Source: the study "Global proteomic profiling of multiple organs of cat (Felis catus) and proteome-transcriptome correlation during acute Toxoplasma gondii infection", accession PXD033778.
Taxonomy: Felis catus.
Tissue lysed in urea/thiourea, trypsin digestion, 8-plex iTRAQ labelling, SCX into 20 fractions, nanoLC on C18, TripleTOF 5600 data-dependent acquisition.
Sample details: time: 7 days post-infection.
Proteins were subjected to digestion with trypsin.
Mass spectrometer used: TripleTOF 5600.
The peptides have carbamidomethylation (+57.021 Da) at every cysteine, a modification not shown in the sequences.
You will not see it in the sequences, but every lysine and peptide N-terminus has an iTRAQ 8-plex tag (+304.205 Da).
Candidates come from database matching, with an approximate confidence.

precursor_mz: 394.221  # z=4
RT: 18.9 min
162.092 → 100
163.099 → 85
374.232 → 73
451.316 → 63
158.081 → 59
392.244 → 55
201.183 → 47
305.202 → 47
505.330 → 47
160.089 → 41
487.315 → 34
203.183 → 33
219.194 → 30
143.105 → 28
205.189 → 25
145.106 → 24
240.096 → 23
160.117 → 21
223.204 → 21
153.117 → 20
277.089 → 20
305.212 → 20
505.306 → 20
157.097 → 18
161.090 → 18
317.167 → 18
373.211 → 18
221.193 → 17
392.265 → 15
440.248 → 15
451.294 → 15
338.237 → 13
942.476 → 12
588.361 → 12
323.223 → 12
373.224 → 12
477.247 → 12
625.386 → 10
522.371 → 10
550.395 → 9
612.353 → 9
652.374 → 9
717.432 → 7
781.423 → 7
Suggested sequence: SLM[Oxidation]EQDVK
Chance of being right: 0.98
Mods: oxidation on M3 | Intensity explained: 20% | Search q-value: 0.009 | Neutral mass: 1572.855 Da
Marked peaks:
| m/z | ion |
|---|---|
| 305.212 | intact tag |
| 392.244 | b1 |
| 451.316 | y1 |
| 487.315 | b2-H2O |
| 505.330 | b2 |
| 550.395 | y2 |
| 652.374 | b3 |